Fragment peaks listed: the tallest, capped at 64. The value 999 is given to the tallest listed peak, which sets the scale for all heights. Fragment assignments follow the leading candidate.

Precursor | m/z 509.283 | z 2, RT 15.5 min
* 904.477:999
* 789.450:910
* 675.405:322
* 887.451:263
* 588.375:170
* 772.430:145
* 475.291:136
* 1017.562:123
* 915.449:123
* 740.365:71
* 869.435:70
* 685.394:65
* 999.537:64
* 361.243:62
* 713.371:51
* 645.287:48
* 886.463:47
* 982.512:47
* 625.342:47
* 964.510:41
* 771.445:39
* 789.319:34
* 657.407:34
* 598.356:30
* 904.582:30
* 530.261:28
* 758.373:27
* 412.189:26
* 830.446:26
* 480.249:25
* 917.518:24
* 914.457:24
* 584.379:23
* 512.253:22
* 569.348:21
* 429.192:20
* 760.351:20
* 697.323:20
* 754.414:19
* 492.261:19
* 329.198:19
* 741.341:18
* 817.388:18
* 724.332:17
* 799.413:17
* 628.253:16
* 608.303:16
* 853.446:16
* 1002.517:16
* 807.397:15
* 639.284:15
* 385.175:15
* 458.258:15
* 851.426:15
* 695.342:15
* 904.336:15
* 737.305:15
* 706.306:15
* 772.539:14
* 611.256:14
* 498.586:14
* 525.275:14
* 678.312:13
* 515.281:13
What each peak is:
- 904.477: y8
- 789.450: y7
- 675.405: y6
- 887.451: y8-NH3
- 588.375: y5
- 772.430: y7-NH3
- 475.291: y4
- 1017.562: p
- 740.365: b7-H2O
- 361.243: y3
- 886.463: y8-H2O
- 771.445: y7-H2O
- 758.373: b7
- 412.189: b4-H2O
- 329.198: y6-H2O^2
- 741.341: b7-NH3
- 853.446: b8-H2O
- 458.258: y4-NH3
- 525.275: b5-H2O
Rank 1: LDNSLNTLK, confident, 99%
Chemical formula: C43H76N12O16
Theoretical neutral mass: 1016.5502 Da
Cleavages seen: 7 of 8

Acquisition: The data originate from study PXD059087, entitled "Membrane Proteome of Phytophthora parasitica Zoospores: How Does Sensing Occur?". The material is from Phytophthora nicotianae. Experimental condition: material: zoospore flagella membrane fraction; time: zoospore stage; medium: V8 liquid medium, then 2% water agar for 7 days, zoospores released in water; extract: membrane-enriched (Mem-PER), SDS-PAGE gel band in-gel tryptic digest. Proteolysis was carried out with trypsin. The spectra were recorded on timsTOF Pro.